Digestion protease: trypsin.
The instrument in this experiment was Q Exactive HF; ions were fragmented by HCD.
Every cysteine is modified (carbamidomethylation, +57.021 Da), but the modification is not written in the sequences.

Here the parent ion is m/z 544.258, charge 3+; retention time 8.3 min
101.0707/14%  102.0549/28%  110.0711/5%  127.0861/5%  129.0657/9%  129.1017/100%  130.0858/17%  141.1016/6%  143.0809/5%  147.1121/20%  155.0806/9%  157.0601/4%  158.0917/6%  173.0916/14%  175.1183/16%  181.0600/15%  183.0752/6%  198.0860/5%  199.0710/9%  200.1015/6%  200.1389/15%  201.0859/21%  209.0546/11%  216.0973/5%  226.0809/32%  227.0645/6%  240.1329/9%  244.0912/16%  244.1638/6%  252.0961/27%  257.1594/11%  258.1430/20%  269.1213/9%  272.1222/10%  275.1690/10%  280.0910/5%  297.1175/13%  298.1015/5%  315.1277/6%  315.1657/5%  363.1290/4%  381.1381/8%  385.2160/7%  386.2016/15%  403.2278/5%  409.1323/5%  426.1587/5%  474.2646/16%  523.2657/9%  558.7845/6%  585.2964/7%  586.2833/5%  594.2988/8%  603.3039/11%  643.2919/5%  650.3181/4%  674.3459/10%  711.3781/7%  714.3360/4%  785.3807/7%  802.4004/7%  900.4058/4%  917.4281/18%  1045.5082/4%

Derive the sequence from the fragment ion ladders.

The precursor m/z of 544.258 at charge 3+ translates to a neutral mass of 1629.752 Da.

y ions: C-terminus first, starting mass water plus a proton (19.018):
y1 147.1121: +128.0943 = K
y2 275.1690: +128.0569 = Q
y3 403.2278: +128.0588 = Q
y4 474.2646: +71.0368 = A
y5 603.3039: +129.0393 = E
y6 674.3459: +71.0420 = A
y7 802.4004: +128.0545 = Q
y8 917.4281: +115.0277 = D
y9 1045.5082: +128.0801 = K
Taking the last y ion from MH+ leaves 585.25 = a stretch that the mass alone does not identify

b ladder, starting at 1.007 for a proton, read from the N-terminus:
b2 244.0912: +243.0839 = a mass that would fit D + Q, or E + N, or G + W
b3 315.1277: +71.0365 = A
b? 714.3360: +399.2083 = a stretch that the mass alone does not identify

Given the precursor mass, the b ion at 315.1277 and the y ion at 1045.5082 break bonds that are 271.13 apart: a mass that would fit D + R

These singly charged ions give only part of the sequence: <gap 243.0839>A<gap 271.13>KDQAEAQQK.

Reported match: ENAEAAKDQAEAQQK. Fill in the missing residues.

EN weighs 243.086, for the gap of 243.0839.
EAA weighs 271.117, for the gap of 271.13.
Whole peptide: calculated 1629.759 Da, measured 1629.752.

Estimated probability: 99%
Peak assignments:
| m/z | ion |
|---|---|
| 101.0707 | Q immonium |
| 102.0549 | a1 |
| 129.1017 | y1-H2O |
| 130.0858 | y1-NH3 |
| 143.0809 | internal AA |
| 147.1121 | y1 |
| 173.0916 | internal AE-CO |
| 183.0752 | internal AE-H2O |
| 200.1015 | internal QA |
| 200.1389 | internal AK |
| 201.0859 | internal AE |
| 216.0973 | a2 |
| 226.0809 | b2-H2O |
| 227.0645 | b2-NH3 |
| 244.0912 | b2 |
| 257.1594 | y2-H2O |
| 258.1430 | y2-NH3 |
| 272.1222 | internal AEA |
| 275.1690 | y2 |
| 297.1175 | b3-H2O |
| 298.1015 | b3-NH3 |
| 315.1277 | b3 |
| 315.1657 | internal AKD |
| 385.2160 | y3-H2O |
| 386.2016 | y3-NH3 |
| 403.2278 | y3 |
| 426.1587 | b4-H2O |
| 474.2646 | y4 |
| 523.2657 | y9++ |
| 558.7845 | y10++ |
| 585.2964 | y5-H2O |
| 586.2833 | y5-NH3 |
| 594.2988 | y11++ |
| 603.3039 | y5 |
| 674.3459 | y6 |
| 714.3360 | b7 |
| 785.3807 | y7-NH3 |
| 802.4004 | y7 |
| 900.4058 | y8-NH3 |
| 917.4281 | y8 |
| 1045.5082 | y9 |